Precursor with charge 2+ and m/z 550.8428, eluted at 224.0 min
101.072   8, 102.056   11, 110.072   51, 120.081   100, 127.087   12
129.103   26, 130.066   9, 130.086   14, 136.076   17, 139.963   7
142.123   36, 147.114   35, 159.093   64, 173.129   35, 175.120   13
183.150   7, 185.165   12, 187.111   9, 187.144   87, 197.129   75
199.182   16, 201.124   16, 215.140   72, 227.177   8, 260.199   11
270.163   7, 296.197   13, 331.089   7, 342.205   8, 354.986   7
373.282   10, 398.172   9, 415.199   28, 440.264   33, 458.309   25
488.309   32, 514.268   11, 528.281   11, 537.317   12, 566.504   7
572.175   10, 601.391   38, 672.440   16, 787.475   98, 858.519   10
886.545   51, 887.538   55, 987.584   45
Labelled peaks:
787.48: y6
187.14: a2
197.13: b2-18
215.14: b2
159.09: immonium W
886.55: y7
987.58: y8
601.39: y5
173.13: int(TV-28)
147.11: y1
488.31: y4
415.20: int(WLD)
129.10: y1-18
201.12: int(TV)
199.18: int(LL-28)
130.09: y1-17
296.20: b3-18
260.20: y2
514.27: int(VWLD)
528.28: int(WLDL)
373.28: y3
227.18: int(LL)
342.21: int(LDL)
Top hit: ITVWLDLLK (confidence 99%)
Chemical formula: C54H89N11O13; Calculated monoisotopic mass: 1099.6641 Da; Error: +6.3 ppm; Explained intensity: 62%; Cleavages seen: 8 of 8; Precursor neutral mass: 1099.671 Da; Stretches of unproven order: none

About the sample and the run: Material from Homo sapiens was analysed. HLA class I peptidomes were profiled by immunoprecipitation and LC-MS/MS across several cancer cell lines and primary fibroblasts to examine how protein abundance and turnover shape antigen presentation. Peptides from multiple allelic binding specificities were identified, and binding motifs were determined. Experimental condition: material: cells; extract: HLA class I bound peptides (immunoprecipitation); fraction: SCX fraction 3. Fragmentation technique: HCD.